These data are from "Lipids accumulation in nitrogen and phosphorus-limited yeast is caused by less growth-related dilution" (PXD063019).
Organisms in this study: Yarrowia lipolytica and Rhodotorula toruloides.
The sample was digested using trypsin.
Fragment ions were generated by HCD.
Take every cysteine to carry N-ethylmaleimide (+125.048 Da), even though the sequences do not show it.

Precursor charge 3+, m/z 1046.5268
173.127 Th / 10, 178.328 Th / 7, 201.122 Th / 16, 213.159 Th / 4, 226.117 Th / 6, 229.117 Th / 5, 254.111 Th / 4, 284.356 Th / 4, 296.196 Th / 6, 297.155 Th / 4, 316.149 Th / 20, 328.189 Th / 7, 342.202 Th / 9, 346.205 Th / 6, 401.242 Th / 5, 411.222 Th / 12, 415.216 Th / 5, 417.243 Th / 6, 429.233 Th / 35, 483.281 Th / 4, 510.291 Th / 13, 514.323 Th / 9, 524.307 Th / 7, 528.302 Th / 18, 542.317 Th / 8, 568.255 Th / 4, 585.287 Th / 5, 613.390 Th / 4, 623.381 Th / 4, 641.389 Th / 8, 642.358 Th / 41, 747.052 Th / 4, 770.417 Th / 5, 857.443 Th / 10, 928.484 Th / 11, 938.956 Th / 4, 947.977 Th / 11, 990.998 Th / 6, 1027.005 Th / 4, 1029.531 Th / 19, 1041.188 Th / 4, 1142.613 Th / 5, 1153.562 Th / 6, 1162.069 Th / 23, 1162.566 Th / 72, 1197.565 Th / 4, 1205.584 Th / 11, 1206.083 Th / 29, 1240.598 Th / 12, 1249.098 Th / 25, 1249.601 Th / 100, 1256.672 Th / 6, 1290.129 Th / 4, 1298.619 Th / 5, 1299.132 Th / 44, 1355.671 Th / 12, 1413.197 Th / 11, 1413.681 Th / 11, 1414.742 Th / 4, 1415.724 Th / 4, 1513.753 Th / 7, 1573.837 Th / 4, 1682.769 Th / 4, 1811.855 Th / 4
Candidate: ISLDLVSSPSSASPSHSASANLTASQPQAQAK (confidence 99%)
Theoretical neutral mass: 3136.5636 Da
Bonds covered: 17 of 31
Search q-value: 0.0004
Protein: U6 small nuclear RNA (adenine-(43)-N(6))-methyltransferase (AAT19DRAFT_10582, A0A2S9ZZ61)
Precursor neutral mass: 3136.559 Da
Stretches of unproven order: I1-S2, L3-D4, P9-A12, S13-A18, S19-A20, P27-Q28, Q30-K32
Assigned peaks:
173.127 Th / 10 = a2, 178.328 Th / 7 = ?, 201.122 Th / 16 = b2, 213.159 Th / 4 = internal-LV, 226.117 Th / 6 = internal-QP, 229.117 Th / 5 = internal-LD, 254.111 Th / 4 = ?, 284.356 Th / 4 = ?, 296.196 Th / 6 = b3-H2O, 297.155 Th / 4 = internal-PQA, 316.149 Th / 20 = internal-SLD, 328.189 Th / 7 = internal-DLV, 342.202 Th / 9 = internal-LDL, 346.205 Th / 6 = y3, 401.242 Th / 5 = a4, 411.222 Th / 12 = b4-H2O, 415.216 Th / 5 = internal-DLVS, 417.243 Th / 6 = y4, 429.233 Th / 35 = b4, 483.281 Th / 4 = ?, 510.291 Th / 13 = ?, 514.323 Th / 9 = a5, 524.307 Th / 7 = b5-H2O, 528.302 Th / 18 = ?, 542.317 Th / 8 = b5, 568.255 Th / 4 = ?, 585.287 Th / 5 = ?, 613.390 Th / 4 = a6, 623.381 Th / 4 = b6-H2O, 641.389 Th / 8 = b6, 642.358 Th / 41 = y6, 747.052 Th / 4 = ?, 770.417 Th / 5 = y7, 857.443 Th / 10 = y8, 928.484 Th / 11 = y9, 938.956 Th / 4 = y19-NH3++, 947.977 Th / 11 = ?, 990.998 Th / 6 = y20++, 1027.005 Th / 4 = ?, 1029.531 Th / 19 = y10, 1041.188 Th / 4 = ?, 1142.613 Th / 5 = y11, 1153.562 Th / 6 = y24-NH3++, 1162.069 Th / 23 = y24++, 1162.566 Th / 72 = ?, 1197.565 Th / 4 = ?, 1205.584 Th / 11 = y25++, 1206.083 Th / 29 = y25++ isotope, 1240.598 Th / 12 = y26-NH3++, 1249.098 Th / 25 = y26++, 1249.601 Th / 100 = ?, 1256.672 Th / 6 = y12, 1290.129 Th / 4 = y27-NH3++, 1298.619 Th / 5 = y27++, 1299.132 Th / 44 = ?, 1355.671 Th / 12 = ?, 1413.197 Th / 11 = ?, 1413.681 Th / 11 = ?, 1414.742 Th / 4 = y14, 1415.724 Th / 4 = ?, 1513.753 Th / 7 = ?, 1573.837 Th / 4 = ?, 1682.769 Th / 4 = ?, 1811.855 Th / 4 = ?